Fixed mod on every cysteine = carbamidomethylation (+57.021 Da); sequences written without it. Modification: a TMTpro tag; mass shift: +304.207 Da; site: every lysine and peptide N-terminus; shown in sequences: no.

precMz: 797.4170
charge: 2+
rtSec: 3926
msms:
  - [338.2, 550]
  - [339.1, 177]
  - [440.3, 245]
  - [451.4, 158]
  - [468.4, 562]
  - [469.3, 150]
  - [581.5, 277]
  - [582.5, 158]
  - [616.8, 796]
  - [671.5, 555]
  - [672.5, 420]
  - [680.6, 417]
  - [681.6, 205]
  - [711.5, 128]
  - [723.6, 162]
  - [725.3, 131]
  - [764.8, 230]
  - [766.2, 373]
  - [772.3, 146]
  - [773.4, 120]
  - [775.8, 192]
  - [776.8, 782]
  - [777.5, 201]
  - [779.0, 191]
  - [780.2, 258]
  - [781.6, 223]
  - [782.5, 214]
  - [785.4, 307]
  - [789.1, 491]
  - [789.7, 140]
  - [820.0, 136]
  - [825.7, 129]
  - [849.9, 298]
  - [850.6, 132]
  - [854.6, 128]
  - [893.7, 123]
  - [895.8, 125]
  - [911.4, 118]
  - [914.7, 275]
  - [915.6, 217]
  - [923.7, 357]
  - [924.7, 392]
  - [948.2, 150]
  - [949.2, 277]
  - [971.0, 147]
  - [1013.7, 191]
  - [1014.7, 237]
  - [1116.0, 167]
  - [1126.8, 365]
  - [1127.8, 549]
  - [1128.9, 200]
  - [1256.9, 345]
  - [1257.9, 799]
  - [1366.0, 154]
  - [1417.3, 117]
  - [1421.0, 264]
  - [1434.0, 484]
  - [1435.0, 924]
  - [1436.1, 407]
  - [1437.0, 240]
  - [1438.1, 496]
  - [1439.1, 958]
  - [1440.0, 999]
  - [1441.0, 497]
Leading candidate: YLVNEGFEYR (confidence 98%)
Modifications: only the fixed ones
Chemical formula: C68[13C]7H109N15[15N]2O21
Mass error: +2.2 ppm
Matched intensity: 27%
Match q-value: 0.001
Organism: Homo sapiens
Measured neutral mass: 1592.819 Da
Order not shown by the fragments: N4-E5, G6-F7, Y9-R10
Fragment ions:
mz,ion
338.2,y2
440.3,a1
468.4,b1
469.3,b1 isotope
581.5,b2
671.5,y5
680.6,b3
681.6,b3 isotope
777.5,b4-NH3
914.7,y7
923.7,b5
1013.7,y8
1126.8,y9
1127.8,b7
1128.9,b7 isotope
1256.9,b8

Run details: Sample from Homo sapiens. Sample details: strain: Ramos; material: cells. Digestion protease: trypsin. The data were collected using CID fragmentation. Expect fragment mass errors of up to 0.5 m/z.